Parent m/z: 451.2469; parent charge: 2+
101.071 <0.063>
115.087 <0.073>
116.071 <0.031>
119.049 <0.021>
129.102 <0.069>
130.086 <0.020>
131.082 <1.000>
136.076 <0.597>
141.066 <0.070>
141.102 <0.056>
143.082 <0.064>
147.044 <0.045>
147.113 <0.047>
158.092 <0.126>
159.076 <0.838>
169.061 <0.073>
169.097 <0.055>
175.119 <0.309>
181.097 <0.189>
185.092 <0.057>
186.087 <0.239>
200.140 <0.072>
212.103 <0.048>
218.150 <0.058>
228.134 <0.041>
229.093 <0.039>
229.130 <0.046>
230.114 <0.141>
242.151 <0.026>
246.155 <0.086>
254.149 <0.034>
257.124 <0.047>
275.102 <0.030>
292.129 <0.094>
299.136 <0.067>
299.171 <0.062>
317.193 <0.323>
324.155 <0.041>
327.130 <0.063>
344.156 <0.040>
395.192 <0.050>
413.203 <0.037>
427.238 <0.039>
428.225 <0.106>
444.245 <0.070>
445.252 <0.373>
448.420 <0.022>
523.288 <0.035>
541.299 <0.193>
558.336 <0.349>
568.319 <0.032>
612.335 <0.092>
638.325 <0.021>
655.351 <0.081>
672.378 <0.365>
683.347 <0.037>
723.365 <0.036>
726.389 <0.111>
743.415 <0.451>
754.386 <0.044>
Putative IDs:
1) SAANLQAAR: secure
Mods: none
Elemental formula: C36H64N14O13
Error: +1.7 ppm
Share of listed intensity explained: 71%
Bond coverage: 7 of 8
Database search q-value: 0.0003
Stretches of unproven order: S1-A2
What each peak is:
ion	m/z
immonium Q	101.071
int AA-28	115.087
a2	131.082
b2-18	141.066
int AA	143.082
y1-17	158.092
b2	159.076
y1	175.119
int AN	186.087
int NL-28	200.140
b3-18	212.103
int NL	228.134
y2-17	229.130
b3	230.114
int LQ	242.151
y2	246.155
int AAN	257.124
int ANL	299.171
y3	317.193
b4-17	327.130
b4	344.156
y4-18	427.238
y4-17	428.225
y4	445.252
y5	558.336
b7-18	638.325
y6-17	655.351
y6	672.378
y7-17	726.389
y7	743.415

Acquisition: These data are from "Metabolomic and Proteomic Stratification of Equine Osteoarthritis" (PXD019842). Material from Equus caballus was analysed. Synovial fluid from horses with varying osteoarthritis severity was analysed by label-free proteomics, both native and after ProteoMiner depletion. The study aims to find protein markers that stratify osteoarthritis severity. Sample conditions: material: synovial fluid; extract: ProteoMiner depleted. The digestion used trypsin. MS/MS acquired on Q Exactive.